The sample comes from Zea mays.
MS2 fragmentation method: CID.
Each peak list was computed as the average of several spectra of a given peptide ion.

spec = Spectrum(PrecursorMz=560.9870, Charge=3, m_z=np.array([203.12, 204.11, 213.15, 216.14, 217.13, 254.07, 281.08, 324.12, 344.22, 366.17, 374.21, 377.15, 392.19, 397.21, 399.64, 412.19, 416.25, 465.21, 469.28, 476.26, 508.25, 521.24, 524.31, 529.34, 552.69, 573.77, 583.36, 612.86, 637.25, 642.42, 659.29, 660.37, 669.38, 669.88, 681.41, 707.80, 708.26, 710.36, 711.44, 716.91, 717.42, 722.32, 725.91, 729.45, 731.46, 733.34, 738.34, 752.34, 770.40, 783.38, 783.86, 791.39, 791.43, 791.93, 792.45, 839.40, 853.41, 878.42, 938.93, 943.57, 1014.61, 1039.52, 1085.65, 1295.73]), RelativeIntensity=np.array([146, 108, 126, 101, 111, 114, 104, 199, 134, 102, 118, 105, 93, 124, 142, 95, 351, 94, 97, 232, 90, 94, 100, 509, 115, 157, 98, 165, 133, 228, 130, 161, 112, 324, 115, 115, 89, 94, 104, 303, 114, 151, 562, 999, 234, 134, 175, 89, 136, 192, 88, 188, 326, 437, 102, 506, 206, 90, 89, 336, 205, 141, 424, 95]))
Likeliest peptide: VMIN(+0.98)HAATISLLQLR, probability 99%
Chemical formula: C74H129N21O21S; Calculated mass: 1679.9393 Da; Backbone bonds with an ion: 11 of 14; Residues whose order the peaks leave open: N4-H5, Q13-R15
Interpreted peaks: 416.25 [y3], 529.34 [y4], 642.42 [y5], 729.45 [y6], 943.57 [y8], 1014.61 [y9], 1085.65 [y10], 669.38 [y12 2+], 725.91 [y13 2+], 791.43 [y14 2+], 738.34 [b7], 839.40 [b8], 1039.52 [b10], 711.44 [y6-H2O], 660.37 [y12-H2O 2+], 716.91 [y13-H2O 2+], 203.12 [a2], 710.36 [a7], 324.12 [N(+0.98)HA internal], 366.17 [IN(+0.98)H internal], 717.42 [y13-H2O 2+ M+1], 791.93 [y14 2+ M+1], 792.45 [y14 2+ M+2]